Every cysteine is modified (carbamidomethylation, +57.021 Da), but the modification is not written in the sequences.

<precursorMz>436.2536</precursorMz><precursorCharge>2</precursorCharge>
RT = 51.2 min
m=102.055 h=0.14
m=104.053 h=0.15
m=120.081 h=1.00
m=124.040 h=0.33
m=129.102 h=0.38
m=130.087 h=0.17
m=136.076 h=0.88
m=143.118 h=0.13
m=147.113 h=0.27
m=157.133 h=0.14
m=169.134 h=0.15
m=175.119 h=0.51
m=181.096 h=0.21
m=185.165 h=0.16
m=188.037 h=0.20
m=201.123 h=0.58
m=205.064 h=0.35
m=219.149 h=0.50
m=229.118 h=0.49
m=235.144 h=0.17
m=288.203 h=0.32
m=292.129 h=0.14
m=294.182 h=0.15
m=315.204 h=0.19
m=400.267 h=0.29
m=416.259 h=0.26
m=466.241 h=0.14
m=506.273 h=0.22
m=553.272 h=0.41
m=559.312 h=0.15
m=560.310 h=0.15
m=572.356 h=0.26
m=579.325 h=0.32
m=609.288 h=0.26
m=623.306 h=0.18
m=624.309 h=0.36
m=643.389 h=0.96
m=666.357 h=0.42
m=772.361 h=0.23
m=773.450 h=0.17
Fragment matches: {"y1": 175.119, "y4": 416.259, "y6": 572.356, "y7": 643.389, "b2": 229.118, "a2": 201.123, "E immonium": 102.055}
Call: VEAGVAIGR, 95%
PTMs: none
Formula: C37H66N12O12
Calculated mass: 870.4923 Da
Intensity explained: 26%
Backbone bonds with an ion: 4 of 8

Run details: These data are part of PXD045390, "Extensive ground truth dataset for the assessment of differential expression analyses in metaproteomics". Cleaved with trypsin. Spectra from Orbitrap Exploris 480, fragmentation method HCD.